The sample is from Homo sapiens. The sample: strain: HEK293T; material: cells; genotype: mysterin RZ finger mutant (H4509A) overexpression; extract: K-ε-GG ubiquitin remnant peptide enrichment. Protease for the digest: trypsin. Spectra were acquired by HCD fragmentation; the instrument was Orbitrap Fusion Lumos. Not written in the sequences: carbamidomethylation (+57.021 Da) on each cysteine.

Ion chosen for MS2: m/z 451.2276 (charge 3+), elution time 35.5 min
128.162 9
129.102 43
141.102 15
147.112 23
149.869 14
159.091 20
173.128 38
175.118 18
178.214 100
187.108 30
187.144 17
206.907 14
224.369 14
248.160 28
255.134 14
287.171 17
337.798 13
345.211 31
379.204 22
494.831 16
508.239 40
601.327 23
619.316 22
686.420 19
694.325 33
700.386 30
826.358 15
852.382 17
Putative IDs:
1) KK[GG]ESAWEMTK (prob. 0.60)
2) K[GG]KESAWEMTK (prob. 0.40)
Too few site-determining ions to place the modification firmly.
Precursor neutral mass: 1350.661 Da
Fragment matches under the best match:
- y1-H2O, 129.102
- y1, 147.112
- imm. W, 159.091
- y2, 248.160
- y3, 379.204
- y4, 508.239
- y5, 694.325
- y7, 852.382